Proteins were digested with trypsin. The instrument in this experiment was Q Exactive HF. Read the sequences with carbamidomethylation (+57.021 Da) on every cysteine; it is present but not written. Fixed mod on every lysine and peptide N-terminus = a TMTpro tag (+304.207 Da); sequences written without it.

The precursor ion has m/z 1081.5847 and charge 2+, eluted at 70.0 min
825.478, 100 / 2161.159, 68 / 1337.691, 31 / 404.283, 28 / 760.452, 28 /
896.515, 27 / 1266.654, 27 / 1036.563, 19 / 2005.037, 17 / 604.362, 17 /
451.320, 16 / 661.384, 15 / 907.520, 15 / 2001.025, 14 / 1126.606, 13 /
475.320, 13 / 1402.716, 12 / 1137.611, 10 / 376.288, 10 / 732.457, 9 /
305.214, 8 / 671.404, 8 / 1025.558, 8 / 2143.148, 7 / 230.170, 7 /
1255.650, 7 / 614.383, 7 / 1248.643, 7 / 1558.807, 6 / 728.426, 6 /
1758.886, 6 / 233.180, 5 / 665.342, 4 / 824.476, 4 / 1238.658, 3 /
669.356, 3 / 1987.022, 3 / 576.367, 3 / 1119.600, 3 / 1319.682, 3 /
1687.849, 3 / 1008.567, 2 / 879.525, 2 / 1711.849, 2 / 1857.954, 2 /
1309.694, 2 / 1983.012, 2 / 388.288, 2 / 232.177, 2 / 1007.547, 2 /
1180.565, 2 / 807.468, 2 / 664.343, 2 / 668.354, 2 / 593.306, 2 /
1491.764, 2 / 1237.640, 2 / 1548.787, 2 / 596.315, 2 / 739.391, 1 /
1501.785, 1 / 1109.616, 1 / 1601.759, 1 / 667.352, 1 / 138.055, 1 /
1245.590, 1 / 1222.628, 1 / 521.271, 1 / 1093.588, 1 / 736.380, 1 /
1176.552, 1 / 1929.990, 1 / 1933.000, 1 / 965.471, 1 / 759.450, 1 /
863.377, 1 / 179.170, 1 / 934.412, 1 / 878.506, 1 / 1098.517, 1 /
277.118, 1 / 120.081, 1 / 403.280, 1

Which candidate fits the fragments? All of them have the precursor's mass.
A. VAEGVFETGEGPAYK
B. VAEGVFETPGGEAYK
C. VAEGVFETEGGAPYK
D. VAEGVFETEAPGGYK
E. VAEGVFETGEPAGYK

Select D (VAEGVFETEAPGGYK). In terms of matched b and y ions, the counts are 20 for A, 20 for B, 22 for C, 27 for D and 22 for E.

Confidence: 0.99
Fragment matches: 451.320 = y1 | 614.383 = y2 | 671.404 = y3 | 728.426 = y4 | 825.478 = y5 | 896.515 = y6 | 1025.558 = y7 | 1126.606 = y8 | 1255.650 = y9 | 1402.716 = y10 | 1501.785 = y11 | 1558.807 = y12 | 1687.849 = y13 | 1758.886 = y14 | 404.283 = b1 | 475.320 = b2 | 604.362 = b3 | 661.384 = b4 | 760.452 = b5 | 907.520 = b6 | 1036.563 = b7 | 1137.611 = b8 | 1266.654 = b9 | 1337.691 = b10 | 1491.764 = b12 | 1548.787 = b13 | 1711.849 = b14 | 1007.547 = y7-H2O | 1237.640 = y9-H2O | 1119.600 = b8-H2O | 1248.643 = b9-H2O | 1319.682 = b10-H2O | 376.288 = a1 | 576.367 = a3 | 732.457 = a5 | 879.525 = a6 | 1008.567 = a7 | 1109.616 = a8 | 1238.658 = a9 | 1309.694 = a10 | 277.118 = FE internal | 120.081 = F immonium | 305.214 = whole tag